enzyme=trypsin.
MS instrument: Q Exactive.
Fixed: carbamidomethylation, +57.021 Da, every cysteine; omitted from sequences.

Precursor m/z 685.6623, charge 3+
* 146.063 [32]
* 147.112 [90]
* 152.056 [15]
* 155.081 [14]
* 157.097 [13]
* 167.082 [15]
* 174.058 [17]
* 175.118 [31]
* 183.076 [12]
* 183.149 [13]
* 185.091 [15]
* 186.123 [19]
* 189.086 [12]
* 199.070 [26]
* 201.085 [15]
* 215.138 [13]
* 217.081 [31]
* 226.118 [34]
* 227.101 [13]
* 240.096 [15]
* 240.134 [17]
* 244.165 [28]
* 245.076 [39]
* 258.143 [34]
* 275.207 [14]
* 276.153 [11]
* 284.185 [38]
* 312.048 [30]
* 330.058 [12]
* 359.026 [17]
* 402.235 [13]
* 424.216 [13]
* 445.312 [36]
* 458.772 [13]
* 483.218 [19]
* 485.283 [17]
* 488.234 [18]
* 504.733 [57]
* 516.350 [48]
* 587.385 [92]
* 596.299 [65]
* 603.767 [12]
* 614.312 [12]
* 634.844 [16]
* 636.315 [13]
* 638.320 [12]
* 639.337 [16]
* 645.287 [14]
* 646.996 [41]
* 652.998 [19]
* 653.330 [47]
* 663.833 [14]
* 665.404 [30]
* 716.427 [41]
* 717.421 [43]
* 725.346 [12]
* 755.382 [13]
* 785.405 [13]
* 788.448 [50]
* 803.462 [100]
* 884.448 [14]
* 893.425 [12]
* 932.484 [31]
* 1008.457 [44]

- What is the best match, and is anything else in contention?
  EGGKELLS(+79.97)NDESEAAGLKK (confidence 99%)

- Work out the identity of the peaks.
  147.112 [y1 +K] | 275.207 [y2 +K] | 445.312 [y4 +GL] | 516.350 [y5 +A] | 587.385 [y6 +A] | 716.427 [y7 +E] | 803.462 [y8 +S] | 402.235 [y8 2+] | 614.312 [b6] | 483.218 [b5-H2O] | 596.299 [b6-H2O] | 652.998 [p-H3PO4 3+]

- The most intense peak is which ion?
  The m/z 803.462 peak is y8, meaning the last 8 residues (SEAAGLKK), charge 1+.

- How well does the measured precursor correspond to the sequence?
  The theoretical m/z is 685.6596, which gives an error of +4.0 ppm.